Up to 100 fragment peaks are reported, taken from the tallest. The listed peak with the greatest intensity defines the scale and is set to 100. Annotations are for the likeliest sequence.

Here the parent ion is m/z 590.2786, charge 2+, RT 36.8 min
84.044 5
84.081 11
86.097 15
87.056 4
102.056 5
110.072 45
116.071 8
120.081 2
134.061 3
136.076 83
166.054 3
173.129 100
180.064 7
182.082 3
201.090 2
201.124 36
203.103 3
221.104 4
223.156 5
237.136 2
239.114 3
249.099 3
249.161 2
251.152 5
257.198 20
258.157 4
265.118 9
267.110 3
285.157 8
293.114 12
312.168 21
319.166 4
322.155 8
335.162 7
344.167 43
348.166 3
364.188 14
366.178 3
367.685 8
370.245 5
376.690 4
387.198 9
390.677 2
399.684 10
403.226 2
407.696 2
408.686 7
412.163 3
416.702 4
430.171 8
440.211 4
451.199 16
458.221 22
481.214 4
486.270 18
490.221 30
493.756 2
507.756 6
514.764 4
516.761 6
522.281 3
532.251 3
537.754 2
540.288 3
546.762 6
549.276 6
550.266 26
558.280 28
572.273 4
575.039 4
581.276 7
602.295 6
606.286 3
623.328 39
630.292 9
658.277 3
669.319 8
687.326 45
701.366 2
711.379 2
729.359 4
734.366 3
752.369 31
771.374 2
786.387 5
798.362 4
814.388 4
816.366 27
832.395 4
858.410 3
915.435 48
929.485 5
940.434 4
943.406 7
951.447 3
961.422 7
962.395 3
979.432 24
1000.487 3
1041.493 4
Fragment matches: a2 (173.129), immonium Y (136.076), y7-CH4SO (915.435), y5 (687.326), immonium H (110.072), y5^2 (344.167), y5-CH4SO (623.328), b2 (201.124), y6-CH4SO (752.369), y7^2 (490.221), parent-CH4SO^2 (558.280), y6 (816.366), y4 (550.266), y7 (979.432), y7-CH4SO^2 (458.221), y5-CH4SO^2 (312.168), y4-CH4SO (486.270), y3 (451.199), immonium L/I (86.097), b3 (364.188), internal YE (293.114), y6-H2O^2 (399.684), b5 (630.292), y3-CH4SO (387.198), internal YE-CO (265.118), internal YEH (430.171), y5-H2O (669.319), y2 (322.155), parent-H2O^2 (581.276), y6^2 (408.686), y5-H2O^2 (335.162), y7-H2O (961.422), a5 (602.295), b8^2 (507.756), y8^2 (546.762), immonium E-H2O (84.044), immonium E (102.056), y8-CH4SO^2 (514.764), b6 (729.359), y6-H2O (798.362), y2-CH4SO (258.157), y7-H2O^2 (481.214), y6-CH4SO^2 (376.690), internal EH-H2O (249.099), internal EH (267.110), internal EHV (366.178), y4-H2O (532.251), b7 (858.410), y1 (166.054), internal YEH-H2O (412.163), internal EHV-H2O (348.166), internal EH-CO (239.114), internal HVER (522.281), a6 (701.366), y8-H2O^2 (537.754), internal HV (237.136)
Sequence: SLYEHVERM[Oxidation] (0.99)
Molecular formula: C50H78N14O17S
Precursor error: +3.1 ppm
Explained intensity: 82%
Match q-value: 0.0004
Neutral mass: 1178.543 Da
Stretches of unproven order: none

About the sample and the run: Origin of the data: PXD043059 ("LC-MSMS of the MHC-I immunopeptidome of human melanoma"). The sample was obtained from Homo sapiens. Sample conditions: extract: MHC class I immunoprecipitated peptides. No enzymatic digestion preceded the measurement of these peptides. The instrument was orbitrap.